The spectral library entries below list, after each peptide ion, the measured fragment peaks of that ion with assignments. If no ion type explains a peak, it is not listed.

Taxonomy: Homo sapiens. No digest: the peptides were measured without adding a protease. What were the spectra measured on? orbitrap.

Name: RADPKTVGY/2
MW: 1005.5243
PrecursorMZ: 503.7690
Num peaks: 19
70.065 11 imm P
72.081 19 imm V
84.081 16 imm K-NH3
136.076 19 imm Y
173.128 16 TV-CO internal
182.081 14 y1
201.123 9 TV internal
226.155 9 PK internal
239.102 19 y2
326.145 4 b3-NH3
338.169 4 y3
343.172 100 b3
568.320 24 b5
651.357 26 b6-H2O
664.366 18 y6
669.367 17 b6
750.425 9 b7-H2O
768.431 18 b7
1006.532 80 prec
P(correct): 0.99